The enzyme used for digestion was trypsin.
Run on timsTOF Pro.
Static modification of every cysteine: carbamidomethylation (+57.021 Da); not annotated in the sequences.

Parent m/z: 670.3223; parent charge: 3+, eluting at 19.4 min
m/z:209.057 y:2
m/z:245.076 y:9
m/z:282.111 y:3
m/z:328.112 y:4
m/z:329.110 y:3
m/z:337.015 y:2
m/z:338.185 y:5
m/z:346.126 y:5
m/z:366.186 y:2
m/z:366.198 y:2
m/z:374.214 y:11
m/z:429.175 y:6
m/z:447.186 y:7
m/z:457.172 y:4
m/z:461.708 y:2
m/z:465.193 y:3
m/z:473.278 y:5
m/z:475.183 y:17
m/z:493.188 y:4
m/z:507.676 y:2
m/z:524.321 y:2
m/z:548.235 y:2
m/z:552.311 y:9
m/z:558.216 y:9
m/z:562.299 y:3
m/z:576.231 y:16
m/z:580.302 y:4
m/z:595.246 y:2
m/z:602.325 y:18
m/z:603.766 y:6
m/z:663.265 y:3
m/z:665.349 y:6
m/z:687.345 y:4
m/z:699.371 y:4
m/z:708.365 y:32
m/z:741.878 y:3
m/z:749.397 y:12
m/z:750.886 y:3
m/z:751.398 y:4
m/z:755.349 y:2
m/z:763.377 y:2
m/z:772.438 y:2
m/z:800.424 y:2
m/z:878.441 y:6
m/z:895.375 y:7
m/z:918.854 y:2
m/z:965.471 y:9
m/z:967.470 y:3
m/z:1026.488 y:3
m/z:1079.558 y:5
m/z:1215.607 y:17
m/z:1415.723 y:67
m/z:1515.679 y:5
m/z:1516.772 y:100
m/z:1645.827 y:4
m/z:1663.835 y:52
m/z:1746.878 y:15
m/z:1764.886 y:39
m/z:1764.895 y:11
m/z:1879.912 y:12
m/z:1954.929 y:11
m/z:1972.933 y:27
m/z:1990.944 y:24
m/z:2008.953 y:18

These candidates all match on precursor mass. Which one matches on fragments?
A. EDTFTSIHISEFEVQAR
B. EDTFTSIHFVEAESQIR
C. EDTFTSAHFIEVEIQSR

Answer: A (EDTFTSIHISEFEVQAR).

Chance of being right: 99%
Fragment matches: [(374.214, "y3"), (473.278, "y4"), (602.325, "y5"), (749.397, "y6"), (878.441, "y7"), (965.471, "y8"), (1215.607, "y10"), (1415.723, "y12"), (708.365, "y12++"), (1516.772, "y13"), (1663.835, "y14"), (1764.895, "y15"), (1879.912, "y16"), (245.076, "b2"), (346.126, "b3"), (493.188, "b4"), (366.198, "y6-H2O++"), (699.371, "y12-H2O++"), (1645.827, "y14-H2O"), (1746.878, "y15-H2O"), (328.112, "b3-H2O"), (475.183, "b4-H2O"), (576.231, "b5-H2O"), (663.265, "b6-H2O"), (1026.488, "b9-H2O"), (465.193, "a4"), (2008.953, "prec"), (338.185, "internal SIH")]